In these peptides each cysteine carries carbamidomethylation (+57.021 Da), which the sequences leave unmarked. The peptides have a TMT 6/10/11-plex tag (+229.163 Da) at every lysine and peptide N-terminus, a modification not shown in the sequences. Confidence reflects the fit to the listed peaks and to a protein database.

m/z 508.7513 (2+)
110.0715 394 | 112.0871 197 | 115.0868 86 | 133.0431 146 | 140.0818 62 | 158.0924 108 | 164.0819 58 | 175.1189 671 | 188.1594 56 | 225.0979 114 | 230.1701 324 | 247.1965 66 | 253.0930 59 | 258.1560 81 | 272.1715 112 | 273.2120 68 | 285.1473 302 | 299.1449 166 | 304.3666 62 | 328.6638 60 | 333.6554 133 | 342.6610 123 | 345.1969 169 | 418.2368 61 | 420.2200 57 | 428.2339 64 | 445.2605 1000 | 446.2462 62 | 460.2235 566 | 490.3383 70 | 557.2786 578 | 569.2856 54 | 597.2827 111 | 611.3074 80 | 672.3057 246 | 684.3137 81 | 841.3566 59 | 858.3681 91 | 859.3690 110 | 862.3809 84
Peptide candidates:
1. DDHSASR: 0.99
Mods: only the fixed ones
Elemental formula: C37[13C]4H66N13[15N]O16
Monoisotopic mass: 1015.4886 Da
Share of listed intensity explained: 57%
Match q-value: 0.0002
From protein: Periphilin-1 (PPHLN1, Q8NEY8)
Observed mass: 1015.488 Da
Peak labels: 175.1189: y1, 420.2200: y4, 557.2786: y5, 672.3057: y6, 345.1969: b1, 460.2235: b2, 597.2827: b3, 684.3137: b4, 342.6610: b4++, 158.0924: y1-NH3, 333.6554: b4-H2O++, 569.2856: a3, 225.0979: int(HS), 253.0930: int(DH), 110.0715: immonium H, 112.0871: immonium R-NH3, 230.1701: intact tag

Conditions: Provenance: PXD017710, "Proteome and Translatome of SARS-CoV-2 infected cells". Sample from Homo sapiens. Sample details: run type: fraction series; material: cells; fraction: 2. Proteolysis: trypsin. Measured on Q Exactive HF (HCD).